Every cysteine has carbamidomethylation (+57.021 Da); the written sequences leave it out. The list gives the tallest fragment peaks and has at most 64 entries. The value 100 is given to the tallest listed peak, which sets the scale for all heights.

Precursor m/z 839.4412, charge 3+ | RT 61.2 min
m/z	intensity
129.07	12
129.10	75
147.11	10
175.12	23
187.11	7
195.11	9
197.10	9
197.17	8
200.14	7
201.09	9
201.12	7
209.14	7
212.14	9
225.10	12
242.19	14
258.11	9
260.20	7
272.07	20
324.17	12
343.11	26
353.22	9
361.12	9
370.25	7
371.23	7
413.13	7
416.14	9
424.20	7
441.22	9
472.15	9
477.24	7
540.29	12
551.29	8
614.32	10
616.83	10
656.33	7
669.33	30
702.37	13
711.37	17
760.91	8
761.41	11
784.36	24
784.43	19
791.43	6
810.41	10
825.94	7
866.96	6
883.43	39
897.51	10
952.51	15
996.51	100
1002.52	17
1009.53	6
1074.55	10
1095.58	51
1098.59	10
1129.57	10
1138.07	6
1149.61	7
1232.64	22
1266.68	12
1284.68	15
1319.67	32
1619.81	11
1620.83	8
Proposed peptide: KLQEDGLLSNVSHVIVDEVHER
Estimated confidence: 99%
Modifications: none
Precursor error: -0.5 ppm
Protein's organism: Homo sapiens
Observed mass: 2515.302 Da
Fragment matches: [(175.12, "y_1+"), (441.22, "y_3+"), (540.29, "y_4+"), (669.33, "y_5+"), (784.36, "y_6+"), (883.43, "y_7+"), (996.51, "y_8+"), (1095.58, "y_9+"), (1232.64, "y_10+"), (616.83, "y_10++"), (1319.67, "y_11+"), (1619.81, "y_14+"), (810.41, "y_14++"), (866.96, "y_15++"), (1009.53, "y_18++"), (1138.07, "y_20++"), (242.19, "b_2+"), (370.25, "b_3+"), (614.32, "b_5+"), (784.43, "b_7+"), (897.51, "b_8+"), (1098.59, "b_10+"), (1284.68, "b_12+"), (711.37, "b_13++"), (760.91, "b_14++"), (424.20, "y_3-NH3+"), (1129.57, "y_20-NH3++"), (353.22, "b_3-NH3+"), (1266.68, "b_12-H2O+"), (702.37, "b_13-H2O++"), (187.11, "internal VS"), (197.10, "internal SH-CO"), (201.12, "internal LS"), (225.10, "internal SH"), (258.11, "internal QE"), (324.17, "internal VSH"), (371.23, "internal GLLS"), (761.41, "b_14++ M+1")]

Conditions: Sample: Homo sapiens. Conditions of this sample: clinical group: histologically normal; time: fetal; material: ovary; extract: basic reversed-phase peptide fractionation; method: basic reversed-phase fractionation, LTQ Orbitrap Elite; fraction: 09. Peptides were produced with trypsin as the protease. Fragmented using HCD.